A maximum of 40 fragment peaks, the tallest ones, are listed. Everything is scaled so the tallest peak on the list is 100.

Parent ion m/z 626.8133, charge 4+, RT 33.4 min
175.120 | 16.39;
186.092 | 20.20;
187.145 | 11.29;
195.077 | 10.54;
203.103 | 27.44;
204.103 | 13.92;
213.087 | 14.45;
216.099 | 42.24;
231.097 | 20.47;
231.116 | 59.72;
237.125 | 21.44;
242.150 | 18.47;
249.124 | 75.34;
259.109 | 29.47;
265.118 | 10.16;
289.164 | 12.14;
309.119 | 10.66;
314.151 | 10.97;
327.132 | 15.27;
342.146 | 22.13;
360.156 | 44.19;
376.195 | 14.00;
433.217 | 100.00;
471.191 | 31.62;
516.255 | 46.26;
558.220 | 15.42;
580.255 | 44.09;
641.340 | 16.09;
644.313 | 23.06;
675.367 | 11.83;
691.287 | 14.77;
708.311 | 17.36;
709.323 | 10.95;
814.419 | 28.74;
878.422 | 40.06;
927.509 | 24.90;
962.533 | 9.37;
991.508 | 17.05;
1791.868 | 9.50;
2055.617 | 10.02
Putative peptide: EFTESQLQEGKHVIGLQM[Oxidation]GSNR
Confidence: good
Alternatives: -
PTMs: oxidation on M18 | Formula: C105H170N32O37S | Calculated monoisotopic mass: 2503.2125 Da | Protein match: Transgelin (TAGLN, Q01995) | Protein positions: 162-183 | Taxon: Homo sapiens | Measured neutral mass: 2503.224 Da | Residues the ladder does not order: E1-V13, G15-L16
Fragment matches:
| m/z | ion |
|---|---|
| 175.12 | y1+ +R |
| 289.16 | y2+ +N |
| 376.20 | y3+ +S |
| 433.22 | y4+ +G |
| 580.26 | y5+ +M[Oxidation] |
| 708.31 | y6+ +Q |
| 878.42 | y8+ +GL |
| 991.51 | y9+ +I |
| 516.26 | y5-CH4SO+ |
| 644.31 | y6-CH4SO+ |
| 691.29 | y6-NH3+ |
| 814.42 | y8-CH4SO+ |
| 927.51 | y9-CH4SO+ |
| 259.11 | b2-H2O+ |
| 360.16 | b3-H2O+ |
| 249.12 | a2+ |
| 203.10 | int TE-CO |
| 213.09 | int TE-H2O |
| 216.10 | int SQ |
| 231.10 | int TE |
| 242.15 | int QL |

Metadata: The sample material stems from Homo sapiens. Recorded for this sample: material: primary hepatic stellate cells; treatment: vehicle (PBS); time: 2 h; extract: anti-His tag co-immunoprecipitation. The protease used was trypsin. Mass spectrometer: Orbitrap Fusion. Fragmentation method: HCD.